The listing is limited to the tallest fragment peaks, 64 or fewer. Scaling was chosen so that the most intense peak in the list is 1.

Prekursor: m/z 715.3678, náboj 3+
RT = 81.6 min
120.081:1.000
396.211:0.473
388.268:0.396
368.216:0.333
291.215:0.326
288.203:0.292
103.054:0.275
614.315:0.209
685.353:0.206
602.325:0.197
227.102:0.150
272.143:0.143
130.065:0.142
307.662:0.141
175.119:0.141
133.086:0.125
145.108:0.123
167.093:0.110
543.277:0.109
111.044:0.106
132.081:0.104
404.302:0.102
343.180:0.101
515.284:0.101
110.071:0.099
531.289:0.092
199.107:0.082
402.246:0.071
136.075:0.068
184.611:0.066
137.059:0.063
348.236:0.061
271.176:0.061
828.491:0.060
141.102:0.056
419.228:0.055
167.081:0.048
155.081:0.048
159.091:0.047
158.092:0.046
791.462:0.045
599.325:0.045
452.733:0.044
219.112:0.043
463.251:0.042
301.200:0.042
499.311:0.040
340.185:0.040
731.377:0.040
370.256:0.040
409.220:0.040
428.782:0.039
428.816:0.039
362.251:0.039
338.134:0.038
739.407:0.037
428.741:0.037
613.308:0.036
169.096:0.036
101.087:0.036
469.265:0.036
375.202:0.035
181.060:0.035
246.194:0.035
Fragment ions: 175.119: y1; 288.203: y2; 531.289: y4; 602.325: y5; 828.491: y7; 396.211: b3; 543.277: b4; 272.143: b4^2+; 614.315: b5; 307.662: b5^2+; 685.353: b6; 343.180: b6^2+; 158.092: y1-NH3; 271.176: y2-NH3; 368.216: a3; 515.284: a4; 199.107: internal EP-CO; 219.112: internal FA; 227.102: internal EP; 340.185: internal PEL; 110.071: H immonium; 120.081: F immonium; 145.108: tag ion
Interpretation: [iTRAQ4plex]-GGHFAAFEEPELLAQDIR
Confidence: high, 99%
Modified residues: an iTRAQ 4-plex tag on the N-terminus; Chemical formula: C94[13C]3H146N25[15N]O29; Cleavages seen: 9 of 17; Protein: Epoxide hydrolase 1 (EPHX1, P07099)

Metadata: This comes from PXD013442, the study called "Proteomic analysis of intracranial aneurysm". The sample analysed here came from Homo sapiens. Protease used: trypsin. Fragmentation by HCD; spectra measured on LTQ Orbitrap.